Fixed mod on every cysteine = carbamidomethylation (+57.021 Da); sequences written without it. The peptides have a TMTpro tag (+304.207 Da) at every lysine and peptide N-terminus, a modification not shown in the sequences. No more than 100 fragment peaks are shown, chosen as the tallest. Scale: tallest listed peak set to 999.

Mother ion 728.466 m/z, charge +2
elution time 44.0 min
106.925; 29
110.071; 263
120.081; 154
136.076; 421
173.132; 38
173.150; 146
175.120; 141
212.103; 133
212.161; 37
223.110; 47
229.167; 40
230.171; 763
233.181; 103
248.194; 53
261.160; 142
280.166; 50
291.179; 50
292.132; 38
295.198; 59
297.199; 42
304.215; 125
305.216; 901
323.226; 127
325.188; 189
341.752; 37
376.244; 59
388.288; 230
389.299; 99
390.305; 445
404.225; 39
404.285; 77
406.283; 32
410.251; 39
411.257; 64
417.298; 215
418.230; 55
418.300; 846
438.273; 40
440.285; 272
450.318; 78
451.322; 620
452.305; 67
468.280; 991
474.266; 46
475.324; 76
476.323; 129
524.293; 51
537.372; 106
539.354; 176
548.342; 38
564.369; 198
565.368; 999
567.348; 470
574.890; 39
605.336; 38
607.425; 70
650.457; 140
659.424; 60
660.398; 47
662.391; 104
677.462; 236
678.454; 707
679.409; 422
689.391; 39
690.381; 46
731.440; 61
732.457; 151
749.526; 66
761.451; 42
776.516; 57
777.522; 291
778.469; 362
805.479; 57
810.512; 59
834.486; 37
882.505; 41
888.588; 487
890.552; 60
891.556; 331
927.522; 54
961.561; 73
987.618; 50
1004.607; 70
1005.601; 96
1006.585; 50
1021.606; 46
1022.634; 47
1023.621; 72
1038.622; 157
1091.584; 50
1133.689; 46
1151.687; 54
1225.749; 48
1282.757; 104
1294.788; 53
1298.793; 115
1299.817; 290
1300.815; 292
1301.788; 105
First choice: LFLVNNK
Probability: 99%
Modifications: only the fixed ones; Elemental formula: C56[13C]14H116N12[15N]4O16; Calculated mass: 1454.9106 Da; Cleavages seen: 6 of 6; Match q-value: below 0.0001; Protein: Protein phosphatase 1 regulatory subunit 7 (Ppp1r7, Q3UM45); Protein's organism: Mus musculus
Annotation: 120.081 is immonium F, 305.216 is tag ion, 390.305 is a_1, 418.300 is b_1, 451.322 is y_1, 537.372 is a_2, 548.342 is y_2-NH3, 565.368 is b_2, 650.457 is a_3, 662.391 is y_3-NH3, 678.454 is b_3, 679.409 is y_3, 749.526 is a_4, 761.451 is y_4-NH3, 777.522 is b_4, 778.469 is y_4, 891.556 is b_5, 1005.601 is b_6, 1021.606 is y_6-NH3, 1038.622 is y_6

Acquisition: Species: Mus musculus. The protease used was trypsin. The measurements were made on Orbitrap Fusion Lumos.